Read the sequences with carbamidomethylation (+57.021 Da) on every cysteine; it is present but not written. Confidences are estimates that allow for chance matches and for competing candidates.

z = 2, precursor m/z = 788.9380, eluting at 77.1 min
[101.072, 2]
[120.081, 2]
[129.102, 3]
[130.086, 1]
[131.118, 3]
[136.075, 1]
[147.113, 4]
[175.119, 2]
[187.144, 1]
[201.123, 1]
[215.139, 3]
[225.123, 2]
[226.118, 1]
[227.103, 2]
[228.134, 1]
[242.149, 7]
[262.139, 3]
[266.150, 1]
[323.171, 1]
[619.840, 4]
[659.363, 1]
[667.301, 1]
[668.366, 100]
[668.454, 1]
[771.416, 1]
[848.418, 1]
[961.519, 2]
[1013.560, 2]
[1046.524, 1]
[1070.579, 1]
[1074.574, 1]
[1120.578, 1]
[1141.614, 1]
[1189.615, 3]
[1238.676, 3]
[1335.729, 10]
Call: LQPPAGPGLSGNLLDK, probability 99%
Modifications: none
Molecular formula: C70H117N19O22
Monoisotopic mass: 1575.8621 Da
Error: -0.4 ppm
Backbone bonds with an ion: 7 of 15
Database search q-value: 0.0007
Explained peaks:
101.072 imm. Q
129.102 y1-18
130.086 y1-17
147.113 y1
201.123 internal LS
225.123 b2-17
226.118 internal QP
228.134 internal NL
242.149 b2
262.139 y2
266.150 internal PPA
323.171 internal QPP
619.840 y13^2+
668.366 y14^2+
1013.560 y10
1070.579 y11
1141.614 y12
1238.676 y13
1335.729 y14

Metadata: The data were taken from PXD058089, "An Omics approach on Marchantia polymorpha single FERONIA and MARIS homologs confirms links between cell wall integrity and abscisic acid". Species: Marchantia polymorpha. Recorded for this sample: run type: fraction series; material: thallus with rhizoids; pooled conditions: Tak-1, Tak-2, Mpfer-1, Mpmri-1; extract: strong cation exchange fractionation; fraction: SCX fraction 5. The peptides result from digestion with trypsin. Run on Q Exactive Plus, fragmented with HCD.